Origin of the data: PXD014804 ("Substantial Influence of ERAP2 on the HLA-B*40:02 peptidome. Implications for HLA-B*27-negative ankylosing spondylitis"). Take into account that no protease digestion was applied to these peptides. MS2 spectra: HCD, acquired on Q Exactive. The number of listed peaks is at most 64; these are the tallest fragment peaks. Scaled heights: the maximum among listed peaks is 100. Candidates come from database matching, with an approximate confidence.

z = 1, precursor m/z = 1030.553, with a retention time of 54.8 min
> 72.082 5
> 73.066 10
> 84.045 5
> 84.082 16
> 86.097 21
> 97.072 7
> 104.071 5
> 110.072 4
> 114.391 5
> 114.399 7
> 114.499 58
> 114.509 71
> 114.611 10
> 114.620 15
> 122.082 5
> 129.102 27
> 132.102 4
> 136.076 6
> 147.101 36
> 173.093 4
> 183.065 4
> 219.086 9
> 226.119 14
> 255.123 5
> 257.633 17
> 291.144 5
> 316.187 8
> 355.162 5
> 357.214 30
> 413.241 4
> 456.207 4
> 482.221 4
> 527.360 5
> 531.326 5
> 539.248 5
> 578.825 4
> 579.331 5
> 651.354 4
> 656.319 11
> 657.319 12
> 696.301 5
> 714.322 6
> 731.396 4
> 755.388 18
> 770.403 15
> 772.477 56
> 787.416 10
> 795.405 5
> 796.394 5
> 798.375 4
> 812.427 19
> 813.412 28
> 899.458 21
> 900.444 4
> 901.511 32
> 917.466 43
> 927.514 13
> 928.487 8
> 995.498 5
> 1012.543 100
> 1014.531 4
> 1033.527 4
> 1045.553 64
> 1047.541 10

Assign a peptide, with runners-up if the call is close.
EELQGVRSL
Confidence: confident
Other candidates: -

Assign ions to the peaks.
* 1012.543 = precursor-H2O+
* 772.477 = y7+
* 901.511 = y8+
* 86.097 = Imm-L/I
* 899.458 = b8+
* 812.427 = b7+
* 656.319 = b6+
* 795.405 = b7-NH3+
* 72.082 = Imm-V
* 531.326 = y5+
* 84.045 = Imm-E-H2O
* 539.248 = b5-H2O+
* 132.102 = y1+
* 482.221 = b4-H2O+

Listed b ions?
b6, b7 and b8.